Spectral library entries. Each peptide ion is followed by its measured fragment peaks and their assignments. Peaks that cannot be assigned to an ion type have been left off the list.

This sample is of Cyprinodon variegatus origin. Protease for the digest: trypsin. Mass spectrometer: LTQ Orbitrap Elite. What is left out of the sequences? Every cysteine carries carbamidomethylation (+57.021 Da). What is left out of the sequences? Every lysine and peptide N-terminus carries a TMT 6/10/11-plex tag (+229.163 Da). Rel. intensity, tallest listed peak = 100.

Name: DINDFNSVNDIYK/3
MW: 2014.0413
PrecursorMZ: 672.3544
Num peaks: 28
120.081 38 immonium F
136.076 4 immonium Y
159.113 5 int(SV-CO)
184.071 5 int(NS-H2O)
187.107 3 int(SV)
202.083 5 int(NS)
230.077 9 int(ND)
230.170 13 whole tag
345.197 16 b1
376.276 25 y1
430.285 5 a2
458.281 15 b2
539.339 44 y2
572.324 18 b3
652.423 9 y3
670.327 4 b4-NH3
687.351 100 b4
767.451 5 y4
806.422 4 a5
834.420 25 b5
881.492 16 y5
920.462 3 a6
931.435 5 b6-NH3
948.463 19 b6
1007.497 3 a7
1017.482 25 b7-H2O
1035.492 17 b7
1134.558 3 b8
Reliability: very high

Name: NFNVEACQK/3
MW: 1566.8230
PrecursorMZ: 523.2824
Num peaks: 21
102.055 14 immonium E
120.081 11 immonium F
133.043 15 immonium C(cam)
230.170 47 whole tag
316.218 4 a1
344.213 42 b1
376.275 50 y1
463.286 17 a2
487.307 24 y2-NH3
491.281 48 b2
504.334 27 y2
577.330 20 a3
605.324 100 b3
647.335 4 y3-NH3
664.365 21 y3
676.397 19 a4
704.392 25 b4
735.401 15 y4
805.440 6 a5
833.435 20 b5
846.437 3 y5-H2O
Reliability: very high

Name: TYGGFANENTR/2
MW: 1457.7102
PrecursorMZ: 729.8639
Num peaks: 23
120.081 39 immonium F
136.076 16 immonium Y
158.092 16 y1-NH3
175.119 48 y1
230.170 100 whole tag
259.141 17 y2-NH3
276.167 15 y2
278.114 12 int(YGG)
303.223 29 a1
331.218 41 b1
333.155 11 int(FAN)
373.184 18 y3-NH3
390.210 20 y3
494.280 12 b2
608.324 58 b4
616.266 15 y5-NH3
727.397 47 a5
755.392 60 b5
826.428 30 b6
940.472 28 b7
965.443 30 y9
1128.507 33 y10
1458.714 34 prec
Reliability: very high

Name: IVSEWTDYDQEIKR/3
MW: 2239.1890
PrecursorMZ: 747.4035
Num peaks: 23
112.087 8 immonium R-NH3
136.076 20 immonium Y
159.091 44 immonium W
175.119 19 y1
230.170 100 whole tag
315.259 22 a1
343.253 29 b1
414.328 7 a2
442.324 14 b2
515.349 8 y2-NH3
529.354 10 b3
590.828 9 y7^2
630.401 7 a4
658.398 29 b4
757.473 7 y4-NH3
844.473 9 b5
899.938 9 y12^2
902.564 22 y5
1017.589 8 y6
1060.543 16 b7
1180.645 10 y7
1396.709 10 y9
2240.188 19 prec
Reliability: very high